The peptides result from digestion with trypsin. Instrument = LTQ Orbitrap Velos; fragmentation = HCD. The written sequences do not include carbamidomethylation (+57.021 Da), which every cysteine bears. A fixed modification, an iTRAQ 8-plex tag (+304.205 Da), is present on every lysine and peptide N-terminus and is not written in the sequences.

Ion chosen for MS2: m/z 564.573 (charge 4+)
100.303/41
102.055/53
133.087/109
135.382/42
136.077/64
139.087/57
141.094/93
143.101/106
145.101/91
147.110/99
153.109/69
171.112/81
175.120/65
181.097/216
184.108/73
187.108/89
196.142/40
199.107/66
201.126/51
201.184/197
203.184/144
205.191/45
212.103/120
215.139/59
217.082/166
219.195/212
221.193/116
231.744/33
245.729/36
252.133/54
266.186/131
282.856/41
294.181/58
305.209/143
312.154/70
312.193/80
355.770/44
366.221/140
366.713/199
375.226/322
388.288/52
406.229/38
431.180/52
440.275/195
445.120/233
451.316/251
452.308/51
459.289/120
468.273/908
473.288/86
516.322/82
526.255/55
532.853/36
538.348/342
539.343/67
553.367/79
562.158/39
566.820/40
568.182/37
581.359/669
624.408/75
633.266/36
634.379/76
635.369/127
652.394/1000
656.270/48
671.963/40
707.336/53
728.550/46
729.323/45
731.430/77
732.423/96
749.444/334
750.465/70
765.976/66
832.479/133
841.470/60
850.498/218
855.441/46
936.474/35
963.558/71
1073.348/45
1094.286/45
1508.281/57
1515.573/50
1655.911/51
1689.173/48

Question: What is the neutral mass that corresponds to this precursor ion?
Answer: A neutral mass of 2254.263 Da follows from (m/z − 1.00728) × 4.

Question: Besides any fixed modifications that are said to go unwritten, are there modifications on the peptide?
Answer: No, none.

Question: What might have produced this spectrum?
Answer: YIAPTILTDVDPNSK (prob. 0.99)

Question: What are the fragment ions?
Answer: 136.077 imm. Y, 171.112 int(PT-CO), 181.097 int(PT-H2O), 184.108 int(PN-CO), 199.107 int(PT), 212.103 int(PN), 215.139 int(TI), 217.082 int(TD), 294.181 int(PTI-H2O), 305.209 whole tag, 312.154 int(VDP), 312.193 int(PTI), 366.221 y4-H2O^2, 366.713 y4-NH3^2, 375.226 y4^2, 431.180 int(TDVD), 440.275 a1, 451.316 y1, 468.273 b1, 538.348 y2, 539.343 y2 13C, 553.367 a2, 581.359 b2, 624.408 a3, 634.379 b3-H2O, 635.369 y3-NH3, 652.394 b3, 731.430 b4-H2O, 732.423 y4-NH3, 749.444 b4, 832.479 b5-H2O, 850.498 b5

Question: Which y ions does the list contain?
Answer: y1, y2 and y4.

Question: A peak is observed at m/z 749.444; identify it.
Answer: That's b4 at m/z 749.444, in other words the first 4 residues (YIAP), charge 1+.

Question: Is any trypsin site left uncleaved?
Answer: Missed sites: 0.

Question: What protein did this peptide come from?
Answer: Aldehyde dehydrogenase family 3 member A2 (Aldh3a2, P30839, Rattus norvegicus), residues 312 to 326.